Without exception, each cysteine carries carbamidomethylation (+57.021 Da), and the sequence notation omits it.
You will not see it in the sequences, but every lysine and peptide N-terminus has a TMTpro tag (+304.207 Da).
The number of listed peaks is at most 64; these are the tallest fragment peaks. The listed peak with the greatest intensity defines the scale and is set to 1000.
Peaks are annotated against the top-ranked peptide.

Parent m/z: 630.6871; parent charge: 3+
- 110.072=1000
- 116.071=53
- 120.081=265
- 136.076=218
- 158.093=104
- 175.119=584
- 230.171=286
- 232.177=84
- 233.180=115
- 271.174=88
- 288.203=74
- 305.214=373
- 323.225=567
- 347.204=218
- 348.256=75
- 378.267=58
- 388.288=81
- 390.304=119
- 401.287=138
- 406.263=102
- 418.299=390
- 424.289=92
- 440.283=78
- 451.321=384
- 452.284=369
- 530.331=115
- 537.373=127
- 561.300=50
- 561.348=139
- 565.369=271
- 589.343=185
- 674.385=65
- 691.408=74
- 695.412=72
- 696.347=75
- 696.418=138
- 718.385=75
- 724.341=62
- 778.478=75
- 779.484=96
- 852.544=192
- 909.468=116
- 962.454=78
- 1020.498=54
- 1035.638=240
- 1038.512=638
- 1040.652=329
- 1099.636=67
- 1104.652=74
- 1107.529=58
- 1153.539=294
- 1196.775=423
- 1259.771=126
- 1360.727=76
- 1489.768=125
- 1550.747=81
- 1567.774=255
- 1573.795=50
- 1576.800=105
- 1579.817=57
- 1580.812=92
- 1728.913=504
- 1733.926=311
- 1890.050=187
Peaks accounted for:
mz,ion
175.12,y1 +R
288.20,y2 +L
401.29,y3 +L
530.33,y4 +E
909.47,y7 +SYE
1038.51,y8 +E
1153.54,y9 +D
852.54,b2 +KD
1360.73,b6
1489.77,b7 +E
158.09,y1-NH3
271.17,y2-NH3
1020.50,y8-H2O
1890.05,prec
136.08,imm(Y)
305.21,tag ion
Possible identities: {"KDESYEELLR": 0.99}
Mods: only the fixed ones
Elemental formula: C71[13C]14H138N16[15N]4O27
Theoretical neutral mass: 1889.0391 Da
Precursor mass error: +0.2 ppm
Explained intensity: 28%
Backbone bonds with an ion: 7 of 9
Taxon: Homo sapiens

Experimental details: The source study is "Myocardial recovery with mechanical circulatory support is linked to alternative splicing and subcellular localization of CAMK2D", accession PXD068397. The sample is from Homo sapiens. The protease used was trypsin. Mass spectrometer: Q Exactive HF-X. Where isotope peaks gave a fragment's charge, it was converted to its singly charged m/z.